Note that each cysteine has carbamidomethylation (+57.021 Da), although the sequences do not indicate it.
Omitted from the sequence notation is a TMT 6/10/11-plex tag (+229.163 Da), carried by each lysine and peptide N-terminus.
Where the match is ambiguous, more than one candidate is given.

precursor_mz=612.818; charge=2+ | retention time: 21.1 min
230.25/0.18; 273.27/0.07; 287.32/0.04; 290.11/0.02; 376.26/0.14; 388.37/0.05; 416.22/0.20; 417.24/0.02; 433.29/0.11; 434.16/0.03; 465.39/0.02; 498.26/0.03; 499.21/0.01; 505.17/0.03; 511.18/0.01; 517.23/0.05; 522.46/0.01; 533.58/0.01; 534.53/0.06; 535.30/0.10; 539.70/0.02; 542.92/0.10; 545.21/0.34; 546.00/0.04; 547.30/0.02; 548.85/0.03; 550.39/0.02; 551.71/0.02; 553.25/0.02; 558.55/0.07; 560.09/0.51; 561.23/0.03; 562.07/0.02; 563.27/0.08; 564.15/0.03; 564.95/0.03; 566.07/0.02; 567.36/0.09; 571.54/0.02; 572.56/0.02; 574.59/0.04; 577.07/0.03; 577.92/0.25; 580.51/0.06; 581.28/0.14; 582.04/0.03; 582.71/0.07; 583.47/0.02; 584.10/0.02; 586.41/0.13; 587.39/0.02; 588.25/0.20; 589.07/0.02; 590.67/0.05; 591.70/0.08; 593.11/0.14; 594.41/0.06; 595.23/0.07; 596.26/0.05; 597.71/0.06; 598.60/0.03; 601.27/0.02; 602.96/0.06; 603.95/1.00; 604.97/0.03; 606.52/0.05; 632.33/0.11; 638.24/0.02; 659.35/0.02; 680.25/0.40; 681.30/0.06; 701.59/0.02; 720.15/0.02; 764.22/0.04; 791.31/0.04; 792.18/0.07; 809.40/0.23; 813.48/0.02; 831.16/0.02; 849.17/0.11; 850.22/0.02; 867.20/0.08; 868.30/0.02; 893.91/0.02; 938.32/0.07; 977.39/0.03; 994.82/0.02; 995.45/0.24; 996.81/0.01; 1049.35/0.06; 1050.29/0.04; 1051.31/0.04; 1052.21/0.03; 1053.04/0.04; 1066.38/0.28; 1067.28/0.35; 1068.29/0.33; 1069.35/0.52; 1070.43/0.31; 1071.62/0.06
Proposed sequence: GEESCGK - 0.99
Molecular formula: C44[13C]8H87N11[15N]2O18S | Backbone bonds with an ion: 6 of 6 | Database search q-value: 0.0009 | Protein's organism: Mus musculus | Residues whose order the peaks leave open: none
Annotation:
y1+: 376.26
y2+: 433.29
y4+: 680.25
y5+: 809.40
b1+: 287.32
b2+: 416.22
b3+: 545.21
b4+: 632.33
y5-H2O+: 791.31
a3+: 517.23
p-H2O++: 603.95
b2+ iso1: 417.24
y2+ iso1: 434.16
y4+ iso1: 681.30

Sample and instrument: Sample from Mus musculus. Digest: trypsin. Fragment ions were generated by CID. Low-resolution MS/MS; allow 0.5 m/z on fragment masses.